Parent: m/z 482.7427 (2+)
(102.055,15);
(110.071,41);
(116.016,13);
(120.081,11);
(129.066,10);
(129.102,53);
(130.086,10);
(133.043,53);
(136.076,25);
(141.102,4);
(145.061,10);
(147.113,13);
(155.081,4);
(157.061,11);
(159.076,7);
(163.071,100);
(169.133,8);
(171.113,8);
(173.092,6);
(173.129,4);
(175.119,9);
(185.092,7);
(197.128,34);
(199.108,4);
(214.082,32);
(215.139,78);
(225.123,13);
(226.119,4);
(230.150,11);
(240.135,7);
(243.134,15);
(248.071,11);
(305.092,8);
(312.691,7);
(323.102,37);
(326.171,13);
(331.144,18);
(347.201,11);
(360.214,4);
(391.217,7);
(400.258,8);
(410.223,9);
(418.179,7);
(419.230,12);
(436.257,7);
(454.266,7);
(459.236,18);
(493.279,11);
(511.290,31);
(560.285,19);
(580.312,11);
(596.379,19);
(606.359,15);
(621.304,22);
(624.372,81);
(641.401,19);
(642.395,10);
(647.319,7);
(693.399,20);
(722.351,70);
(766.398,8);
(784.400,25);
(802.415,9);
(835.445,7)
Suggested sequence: ELTKGLC(cam)SG, very high
Modifications: carbamidomethylation on C7
Formula: C39H69N11O15S
Calculated mass: 963.4695 Da
Error: +1.4 ppm
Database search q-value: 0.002
Observed mass: 963.471 Da
Cleavage: one end was not made by the enzyme
Marked peaks:
(102.055,15) a1;
(110.071,41) n/a;
(116.016,13) n/a;
(120.081,11) n/a;
(129.066,10) n/a;
(129.102,53) n/a;
(130.086,10) n/a;
(133.043,53) C(cam) immonium;
(136.076,25) n/a;
(141.102,4) n/a;
(145.061,10) y2-H2O;
(147.113,13) n/a;
(155.081,4) n/a;
(157.061,11) n/a;
(159.076,7) n/a;
(163.071,100) y2;
(169.133,8) n/a;
(171.113,8) internal-GL;
(173.092,6) n/a;
(173.129,4) n/a;
(175.119,9) n/a;
(185.092,7) n/a;
(197.128,34) n/a;
(199.108,4) n/a;
(214.082,32) n/a;
(215.139,78) a2;
(225.123,13) b2-H2O;
(226.119,4) n/a;
(230.150,11) internal-TK;
(240.135,7) n/a;
(243.134,15) b2;
(248.071,11) internal-C(cam)S;
(305.092,8) y3-H2O;
(312.691,7) b6-H2O²⁺;
(323.102,37) y3;
(326.171,13) b3-H2O;
(331.144,18) internal-GLC(cam);
(347.201,11) n/a;
(360.214,4) n/a;
(391.217,7) n/a;
(400.258,8) internal-LTKG;
(410.223,9) n/a;
(418.179,7) y4-H2O;
(419.230,12) n/a;
(436.257,7) n/a;
(454.266,7) b4-H2O;
(459.236,18) internal-KGLC(cam);
(493.279,11) n/a;
(511.290,31) b5-H2O;
(560.285,19) n/a;
(580.312,11) n/a;
(596.379,19) n/a;
(606.359,15) n/a;
(621.304,22) y6;
(624.372,81) b6-H2O;
(641.401,19) n/a;
(642.395,10) n/a;
(647.319,7) n/a;
(693.399,20) n/a;
(722.351,70) y7;
(766.398,8) n/a;
(784.400,25) b7-H2O;
(802.415,9) b7;
(835.445,7) n/a

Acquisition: Recorded for this sample: run type: standard; material: synthetic tryptic peptide pool. Acquisition: HCD on Orbitrap Fusion ETD. Material: synthetic peptides.